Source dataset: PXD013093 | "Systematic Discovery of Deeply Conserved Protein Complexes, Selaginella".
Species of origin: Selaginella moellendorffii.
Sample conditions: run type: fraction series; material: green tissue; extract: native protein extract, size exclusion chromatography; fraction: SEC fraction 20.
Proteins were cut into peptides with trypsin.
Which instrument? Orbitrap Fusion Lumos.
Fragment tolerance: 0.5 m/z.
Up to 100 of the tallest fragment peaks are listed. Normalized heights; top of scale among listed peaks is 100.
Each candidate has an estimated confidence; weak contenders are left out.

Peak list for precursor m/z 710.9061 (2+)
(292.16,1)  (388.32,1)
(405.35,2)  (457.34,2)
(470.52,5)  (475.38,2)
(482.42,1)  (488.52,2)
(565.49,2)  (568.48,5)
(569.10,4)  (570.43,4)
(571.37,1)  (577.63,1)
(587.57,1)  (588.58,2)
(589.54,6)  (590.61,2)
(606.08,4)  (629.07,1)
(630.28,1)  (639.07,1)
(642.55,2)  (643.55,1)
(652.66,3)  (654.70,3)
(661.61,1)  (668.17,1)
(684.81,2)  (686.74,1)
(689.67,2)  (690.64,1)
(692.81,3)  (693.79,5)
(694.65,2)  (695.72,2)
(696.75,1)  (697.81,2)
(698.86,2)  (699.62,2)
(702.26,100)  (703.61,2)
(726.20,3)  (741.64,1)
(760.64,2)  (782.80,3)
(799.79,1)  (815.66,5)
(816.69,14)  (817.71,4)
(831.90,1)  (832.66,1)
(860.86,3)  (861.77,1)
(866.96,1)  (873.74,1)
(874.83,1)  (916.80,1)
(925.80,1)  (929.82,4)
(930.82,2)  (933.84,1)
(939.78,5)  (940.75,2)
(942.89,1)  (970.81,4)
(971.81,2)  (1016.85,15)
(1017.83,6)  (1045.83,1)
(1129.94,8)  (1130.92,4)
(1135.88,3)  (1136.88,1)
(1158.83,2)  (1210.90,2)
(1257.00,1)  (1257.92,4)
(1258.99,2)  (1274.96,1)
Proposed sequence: QYISLNITELVK - almost certain, 99%
Formula: C65H109N15O20; Monoisotopic mass: 1419.7973 Da; Error: +0.2 ppm; Matched intensity: 60%; Bonds covered: 5 of 11; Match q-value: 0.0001; Residues whose order the peaks leave open: Q1-Y2, N6-I7, T8-K12
Peak labels: 589.54 = y5; 816.69 = y7; 929.82 = y8; 1016.85 = y9; 1129.94 = y10; 470.52 = y4-H2O; 475.38 = b4-NH3; 815.66 = b7-NH3; 1158.83 = b10-NH3; 1257.92 = b11-NH3; 702.26 = precursor-H2O^2; 590.61 = y5 M+1; 817.71 = y7 M+1; 930.82 = y8 M+1; 1017.83 = y9 M+1; 1130.92 = y10 M+1; 1258.99 = b11-NH3 M+1